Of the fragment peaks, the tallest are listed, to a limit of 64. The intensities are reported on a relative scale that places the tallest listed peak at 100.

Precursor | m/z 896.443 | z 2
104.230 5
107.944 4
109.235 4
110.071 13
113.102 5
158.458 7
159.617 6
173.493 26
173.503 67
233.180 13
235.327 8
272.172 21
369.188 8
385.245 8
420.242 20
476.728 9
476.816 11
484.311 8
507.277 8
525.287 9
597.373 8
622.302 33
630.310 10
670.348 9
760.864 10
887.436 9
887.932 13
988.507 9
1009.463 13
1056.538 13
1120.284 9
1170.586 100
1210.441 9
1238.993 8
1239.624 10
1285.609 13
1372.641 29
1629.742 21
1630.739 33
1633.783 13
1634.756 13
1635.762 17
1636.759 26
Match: [TMTpro]-DSN[Deamidated]NLC[Carbamidomethyl]LHFNPR
Confidence in the match: very high
PTMs: a TMTpro tag on the N-terminus, deamidation on N3 and carbamidomethylation on C6
Chemical formula: C70[13C]7H119N21[15N]2O24S
Bond coverage: 8 of 11
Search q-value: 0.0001
Protein's organism: Mus musculus
Measured neutral mass: 1790.871 Da
Identified fragments: 110.071 [Imm-H]; 272.172 [y2]; 369.188 [y3-NH3]; 420.242 [b1]; 507.277 [b2]; 622.302 [b3]; 630.310 [b8++]; 670.348 [y5]; 760.864 [b10++]; 887.436 [precursor-H2O++]; 887.932 [precursor-NH3++]; 1009.463 [b6]; 1056.538 [y8]; 1170.586 [y9]; 1285.609 [y10]; 1372.641 [y11]

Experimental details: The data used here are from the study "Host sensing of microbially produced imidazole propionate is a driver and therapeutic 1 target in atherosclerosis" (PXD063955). The sample originates from Mus musculus. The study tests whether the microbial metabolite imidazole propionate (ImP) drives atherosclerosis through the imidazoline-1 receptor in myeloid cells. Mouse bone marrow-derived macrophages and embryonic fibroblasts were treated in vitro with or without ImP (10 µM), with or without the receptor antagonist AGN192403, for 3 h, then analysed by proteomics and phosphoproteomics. Protein cleavage by trypsin. For these measurements the instrument was Orbitrap Fusion and fragmentation was done by HCD.